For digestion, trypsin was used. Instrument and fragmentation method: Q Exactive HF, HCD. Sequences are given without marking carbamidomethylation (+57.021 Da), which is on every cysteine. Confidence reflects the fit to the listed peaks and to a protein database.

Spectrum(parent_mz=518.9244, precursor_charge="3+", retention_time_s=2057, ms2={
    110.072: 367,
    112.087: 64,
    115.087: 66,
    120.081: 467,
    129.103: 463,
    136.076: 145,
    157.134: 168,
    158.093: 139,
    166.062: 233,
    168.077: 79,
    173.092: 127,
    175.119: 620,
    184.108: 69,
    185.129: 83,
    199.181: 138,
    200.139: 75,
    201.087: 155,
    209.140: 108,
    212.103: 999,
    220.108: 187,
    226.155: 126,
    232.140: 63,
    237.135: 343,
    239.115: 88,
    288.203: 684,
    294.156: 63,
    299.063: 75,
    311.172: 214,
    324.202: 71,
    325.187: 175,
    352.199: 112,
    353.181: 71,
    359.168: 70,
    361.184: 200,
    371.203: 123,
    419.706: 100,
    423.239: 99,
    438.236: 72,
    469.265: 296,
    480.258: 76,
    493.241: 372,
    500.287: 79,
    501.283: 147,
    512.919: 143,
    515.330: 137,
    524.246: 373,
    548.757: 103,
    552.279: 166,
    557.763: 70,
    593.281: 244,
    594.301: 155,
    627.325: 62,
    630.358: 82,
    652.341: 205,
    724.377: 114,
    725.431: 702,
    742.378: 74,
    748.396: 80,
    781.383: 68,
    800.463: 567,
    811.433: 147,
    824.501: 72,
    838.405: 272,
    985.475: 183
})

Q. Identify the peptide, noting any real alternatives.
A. QGAIAEFGEKYGER 99%

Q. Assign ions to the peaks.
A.
| m/z | ion |
|---|---|
| 112.087 | imm. R-NH3 |
| 120.081 | imm. F |
| 136.076 | imm. Y |
| 158.093 | a2 |
| 168.077 | b2-H2O |
| 175.119 | y1 |
| 239.115 | b3-H2O |
| 352.199 | b4-H2O |
| 353.181 | b4-NH3 |
| 361.184 | y3 |
| 419.706 | y7²⁺ |
| 423.239 | b5-H2O |
| 493.241 | y8²⁺ |
| 512.919 | parent-H2O³⁺ |
| 524.246 | y4 |
| 548.757 | y9-H2O²⁺ |
| 552.279 | b6-H2O |
| 557.763 | y9²⁺ |
| 593.281 | y10²⁺ |
| 652.341 | y5 |
| 781.383 | y6 |
| 838.405 | y7 |
| 985.475 | y8 |

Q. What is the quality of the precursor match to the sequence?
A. The error is +2.5 ppm, given a calculated m/z of 518.9231.

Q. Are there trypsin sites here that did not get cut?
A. 1, located after K10.